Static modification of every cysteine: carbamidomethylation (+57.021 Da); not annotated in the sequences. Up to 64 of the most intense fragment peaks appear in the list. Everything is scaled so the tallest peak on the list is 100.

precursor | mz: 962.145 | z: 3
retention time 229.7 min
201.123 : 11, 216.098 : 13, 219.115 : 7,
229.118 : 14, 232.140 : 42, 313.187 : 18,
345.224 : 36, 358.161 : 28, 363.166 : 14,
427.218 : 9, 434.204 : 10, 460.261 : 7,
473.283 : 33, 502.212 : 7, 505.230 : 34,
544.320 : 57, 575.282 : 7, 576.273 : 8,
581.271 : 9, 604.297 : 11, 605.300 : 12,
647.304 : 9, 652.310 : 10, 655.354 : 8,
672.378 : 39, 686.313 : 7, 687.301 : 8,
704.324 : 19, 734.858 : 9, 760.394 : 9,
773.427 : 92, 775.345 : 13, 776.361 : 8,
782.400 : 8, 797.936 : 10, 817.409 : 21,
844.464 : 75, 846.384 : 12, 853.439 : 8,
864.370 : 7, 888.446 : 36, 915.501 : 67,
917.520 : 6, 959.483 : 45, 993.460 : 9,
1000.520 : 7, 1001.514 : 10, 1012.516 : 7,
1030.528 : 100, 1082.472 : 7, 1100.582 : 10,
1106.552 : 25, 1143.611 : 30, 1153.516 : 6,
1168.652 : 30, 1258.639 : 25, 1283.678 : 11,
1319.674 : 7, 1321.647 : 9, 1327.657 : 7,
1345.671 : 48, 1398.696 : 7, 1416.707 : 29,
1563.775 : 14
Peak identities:
232.140  y2 +GR
345.224  y3 +L
473.283  y4 +Q
544.320  y5 +A
672.378  y6 +Q
773.427  y7 +T
844.464  y8 +A
915.501  y9 +A
1030.528  y10 +D
1143.611  y11 +L
1258.639  y12 +D
1345.671  y13 +S
1416.707  y14 +A
1563.775  y15 +F
313.187  b3 +LAQ
460.261  b4 +F
575.282  b5 +D
704.324  b6 +E
817.409  b7 +L
888.446  b8 +A
959.483  b9 +A
1106.552  b10 +F
1321.647  b12 +SQ
655.354  y6-NH3
1012.516  y10-H2O
1327.657  y13-H2O
1398.696  y14-H2O
686.313  b6-H2O
687.301  b6-NH3
201.123  int(DL-CO)
216.098  int(SQ)
219.115  int(AF)
229.118  int(DL)
358.161  int(DEL)
363.166  int(FSQ)
434.204  int(AFSQ)
505.230  int(FDEL)
Likeliest peptide: LAQFDELAAFSQFASDLDAATQAQLGR - 99%
PTMs: none; Monoisotopic mass: 2883.4039 Da; Share of listed intensity explained: 80%; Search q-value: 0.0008; Termini: one end was not made by the enzyme

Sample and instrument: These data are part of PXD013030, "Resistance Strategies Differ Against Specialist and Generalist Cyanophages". Recorded for this sample: organism: Synechococcus; treatment: cyanophage infection. Digestion of the proteins employed trypsin. Fragmentation by HCD; spectra measured on Q Exactive.